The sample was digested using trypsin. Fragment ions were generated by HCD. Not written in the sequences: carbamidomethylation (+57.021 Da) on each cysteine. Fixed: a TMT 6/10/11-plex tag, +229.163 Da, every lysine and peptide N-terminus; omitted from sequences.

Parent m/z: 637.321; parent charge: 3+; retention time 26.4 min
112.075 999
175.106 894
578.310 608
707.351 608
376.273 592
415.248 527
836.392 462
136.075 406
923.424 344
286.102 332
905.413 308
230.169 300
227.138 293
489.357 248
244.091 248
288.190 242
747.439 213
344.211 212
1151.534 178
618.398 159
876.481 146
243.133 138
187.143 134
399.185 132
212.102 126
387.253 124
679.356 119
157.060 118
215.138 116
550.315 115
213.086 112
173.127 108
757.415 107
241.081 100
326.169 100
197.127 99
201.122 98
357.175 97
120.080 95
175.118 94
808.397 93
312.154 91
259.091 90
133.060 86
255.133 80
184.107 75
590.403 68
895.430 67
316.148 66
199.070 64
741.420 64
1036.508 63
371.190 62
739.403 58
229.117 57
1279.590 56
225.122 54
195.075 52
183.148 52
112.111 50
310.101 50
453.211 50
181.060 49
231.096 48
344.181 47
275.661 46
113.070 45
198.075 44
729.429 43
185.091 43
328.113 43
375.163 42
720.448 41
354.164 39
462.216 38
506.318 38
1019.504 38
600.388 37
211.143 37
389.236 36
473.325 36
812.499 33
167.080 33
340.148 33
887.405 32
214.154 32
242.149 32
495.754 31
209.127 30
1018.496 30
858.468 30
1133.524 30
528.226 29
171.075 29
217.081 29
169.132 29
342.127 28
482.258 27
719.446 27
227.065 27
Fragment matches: 175.12: y1; 344.21: b1; 415.25: b2; 578.31: b3; 707.35: b4; 836.39: b5; 923.42: b6; 1036.51: b7; 1151.53: b8; 1279.59: b9; 741.42: y6-18; 905.41: b6-18; 1018.50: b7-18; 1133.52: b8-18; 387.25: a2; 550.32: a3; 679.36: a4; 808.40: a5; 895.43: a6; 316.15: int(SLD); 326.17: int(LET-18); 344.18: int(LET); 357.18: int(LDQ); 371.19: int(QLE); 136.08: imm Y; 230.17: intact tag; 1019.50: b7-18 M+1
Candidate: NAYEESLDQLETLR (prob. 99%)
Formula: C79[13C]4H133N20[15N]O30 | Theoretical neutral mass: 1908.9632 Da | Explained intensity: 39% | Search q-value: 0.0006